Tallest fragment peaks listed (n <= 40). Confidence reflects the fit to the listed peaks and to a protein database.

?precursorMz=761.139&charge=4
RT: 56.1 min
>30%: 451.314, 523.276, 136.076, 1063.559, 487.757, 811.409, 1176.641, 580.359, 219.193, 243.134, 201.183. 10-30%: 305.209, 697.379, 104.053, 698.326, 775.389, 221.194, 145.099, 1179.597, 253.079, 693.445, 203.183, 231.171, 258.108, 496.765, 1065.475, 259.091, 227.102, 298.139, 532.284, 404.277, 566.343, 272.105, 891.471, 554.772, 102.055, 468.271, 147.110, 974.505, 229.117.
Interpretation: [iTRAQ8plex]-YDDLPEAAFYMQGSIEDVIEK[iTRAQ8plex]
Posterior probability: 90%
Modified residues: an iTRAQ 8-plex tag on the N-terminus and an iTRAQ 8-plex tag on K21
Elemental formula: C123[13C]14H209N29[15N]2O44S
Explained intensity: 34%
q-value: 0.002
Precursor neutral mass: 3040.527 Da
Interpreted peaks: 102.055 imm E | 104.053 imm M | 136.076 imm Y | 298.139 int PEA | 305.209 cleaved tag | 451.314 y1 | 468.271 b1 | 580.359 y2 | 693.445 y3 | 698.326 b3 | 811.409 b4

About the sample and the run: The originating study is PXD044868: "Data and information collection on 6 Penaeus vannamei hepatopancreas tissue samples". Sampled organism(s): Penaeus vannamei. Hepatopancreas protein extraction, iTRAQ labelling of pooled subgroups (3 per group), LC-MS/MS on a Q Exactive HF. Conditions of this sample: material: hepatopancreas; treatment: white spot syndrome virus infection; time: 12 h post infection. The sample was digested using trypsin. MS used: Q Exactive HF.